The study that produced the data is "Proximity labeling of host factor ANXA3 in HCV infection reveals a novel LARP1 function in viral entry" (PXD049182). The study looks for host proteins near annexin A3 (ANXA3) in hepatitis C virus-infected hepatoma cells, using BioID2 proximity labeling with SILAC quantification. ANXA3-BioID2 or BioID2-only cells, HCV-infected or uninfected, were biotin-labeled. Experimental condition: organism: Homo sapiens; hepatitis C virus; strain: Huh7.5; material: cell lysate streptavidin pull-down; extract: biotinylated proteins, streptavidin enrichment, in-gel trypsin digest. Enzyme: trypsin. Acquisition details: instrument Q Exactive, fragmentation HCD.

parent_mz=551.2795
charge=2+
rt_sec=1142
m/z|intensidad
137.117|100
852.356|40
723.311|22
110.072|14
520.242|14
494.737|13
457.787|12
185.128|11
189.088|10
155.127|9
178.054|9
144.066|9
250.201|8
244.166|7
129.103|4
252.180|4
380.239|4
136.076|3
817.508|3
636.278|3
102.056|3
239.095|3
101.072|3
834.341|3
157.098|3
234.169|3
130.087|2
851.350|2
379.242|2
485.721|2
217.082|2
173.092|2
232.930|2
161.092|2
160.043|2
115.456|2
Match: LK(+8.01)ESYC(+57.02)QR(+10.01)
How sure: very high, 99%
Modified residues: a heavy SILAC label on K2, carbamidomethylation on C6 and a heavy SILAC label on R8; Monoisotopic mass: 1100.5403 Da; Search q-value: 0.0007; Observed mass: 1100.544 Da; Order not shown by the fragments: Y5-Q7
Peaks accounted for:
- 185.13: y1
- 636.28: y4
- 723.31: y5
- 852.36: y6
- 494.74: y7++
- 250.20: b2
- 379.24: b3
- 834.34: y6-H2O
- 101.07: imm(Q)
- 102.06: imm(E)
- 136.08: imm(Y)